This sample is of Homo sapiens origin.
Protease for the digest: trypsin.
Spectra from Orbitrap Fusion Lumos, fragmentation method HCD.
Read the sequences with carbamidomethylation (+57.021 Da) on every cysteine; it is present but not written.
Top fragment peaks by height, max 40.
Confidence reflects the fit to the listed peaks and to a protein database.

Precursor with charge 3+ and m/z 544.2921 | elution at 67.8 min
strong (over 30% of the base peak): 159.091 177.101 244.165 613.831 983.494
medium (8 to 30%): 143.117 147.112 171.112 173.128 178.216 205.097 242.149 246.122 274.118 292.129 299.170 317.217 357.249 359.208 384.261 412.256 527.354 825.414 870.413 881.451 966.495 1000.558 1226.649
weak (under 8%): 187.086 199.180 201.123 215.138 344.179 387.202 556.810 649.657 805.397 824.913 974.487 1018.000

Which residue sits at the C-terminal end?
Lysine (K)

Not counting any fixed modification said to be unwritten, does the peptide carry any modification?
Yes: a diglycine remnant of ubiquitin on K9.

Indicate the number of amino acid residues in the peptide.
Residues: 13.

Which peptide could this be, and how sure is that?
1. GFSIPECQK[GG]LLPK - secure

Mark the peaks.
y1 at 147.112; y2 at 244.165; y3 at 357.249; y7 at 1000.558; y9 at 1226.649; y9 2+ at 613.831; b2 at 205.097; b3 at 292.129; y6-NH3 2+ at 412.256; b2-H2O at 187.086; b3-H2O at 274.118; b4-H2O at 387.202; a2 at 177.101; internal SI-CO at 173.128; internal SI at 201.123; internal PECQK[GG]L at 870.413